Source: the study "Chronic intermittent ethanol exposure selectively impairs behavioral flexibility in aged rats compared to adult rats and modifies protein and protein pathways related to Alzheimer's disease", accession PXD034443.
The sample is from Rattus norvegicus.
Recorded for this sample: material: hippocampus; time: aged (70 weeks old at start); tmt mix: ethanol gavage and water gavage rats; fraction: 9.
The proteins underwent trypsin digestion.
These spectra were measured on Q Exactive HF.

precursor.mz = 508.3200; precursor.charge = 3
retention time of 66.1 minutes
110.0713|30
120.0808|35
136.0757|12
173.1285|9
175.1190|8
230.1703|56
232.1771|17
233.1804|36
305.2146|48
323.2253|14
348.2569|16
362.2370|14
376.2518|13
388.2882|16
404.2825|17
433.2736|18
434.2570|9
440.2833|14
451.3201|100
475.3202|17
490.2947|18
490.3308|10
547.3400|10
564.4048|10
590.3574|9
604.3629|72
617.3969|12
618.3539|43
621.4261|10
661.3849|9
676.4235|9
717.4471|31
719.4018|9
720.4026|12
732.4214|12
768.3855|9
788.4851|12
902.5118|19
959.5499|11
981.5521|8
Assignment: [TMTpro]-GLELANGIK[TMTpro]
Chance of being right: 0.99
Elemental formula: C56[13C]14H121N13[15N]4O19
Explained intensity: 39%
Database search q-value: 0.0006
Species: Rattus norvegicus
Order not fixed by the main ion series: none
Explained peaks:
ion	m/z
y1	451.3201
y2	564.4048
y3	621.4261
b1	362.2370
b2	475.3202
b3	604.3629
b4	717.4471
b5	788.4851
b7	959.5499
tag ion	305.2146